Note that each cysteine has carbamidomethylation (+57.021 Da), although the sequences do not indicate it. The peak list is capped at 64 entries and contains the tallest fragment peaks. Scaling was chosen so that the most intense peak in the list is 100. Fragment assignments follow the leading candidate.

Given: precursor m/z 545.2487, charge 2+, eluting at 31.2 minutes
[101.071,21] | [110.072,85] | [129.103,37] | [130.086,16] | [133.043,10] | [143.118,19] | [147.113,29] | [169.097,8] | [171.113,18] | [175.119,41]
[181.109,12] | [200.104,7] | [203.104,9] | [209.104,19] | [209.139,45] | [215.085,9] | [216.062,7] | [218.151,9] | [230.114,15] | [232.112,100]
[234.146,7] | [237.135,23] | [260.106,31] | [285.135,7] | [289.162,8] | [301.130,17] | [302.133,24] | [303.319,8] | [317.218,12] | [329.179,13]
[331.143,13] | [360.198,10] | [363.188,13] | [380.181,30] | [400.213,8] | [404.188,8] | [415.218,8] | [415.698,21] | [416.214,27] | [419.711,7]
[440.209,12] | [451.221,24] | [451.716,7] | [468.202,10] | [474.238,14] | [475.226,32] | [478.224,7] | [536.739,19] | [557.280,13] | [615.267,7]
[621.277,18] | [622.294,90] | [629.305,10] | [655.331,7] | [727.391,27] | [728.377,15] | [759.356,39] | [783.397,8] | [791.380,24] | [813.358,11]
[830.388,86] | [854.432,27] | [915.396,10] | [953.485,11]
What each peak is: 175.119 = y(1) +R; 404.188 = y(3) +ND; 475.226 = y(4) +A; 622.294 = y(5) +F; 759.356 = y(6) +H; 380.181 = y(6)^2; 830.388 = y(7) +A; 415.698 = y(7)^2; 260.106 = b(2) +CV; 331.143 = b(3) +A; 468.202 = b(4) +H; 615.267 = b(5) +F; 813.358 = y(7)-NH3; 133.043 = a(1); 232.112 = a(2); 440.209 = a(4); 536.739 = precursor-NH3^2; 143.118 = internal-VA-CO; 171.113 = internal-VA; 181.109 = internal-AH-CO; 209.104 = internal-AH; 285.135 = internal-HF; 110.072 = Imm-H
Possible identities:
  CVAHFANDR, 99%
Mods: only the fixed ones
Formula: C45H68N16O14S
Precursor mass error: +0.6 ppm
Matched intensity: 54%
Bonds covered: 6 of 8
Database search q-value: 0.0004
Measured neutral mass: 1088.483 Da
Peptide ends: one end was not made by the enzyme

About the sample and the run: The peptides come from proteins digested with trypsin. Note that fragmentation was by HCD.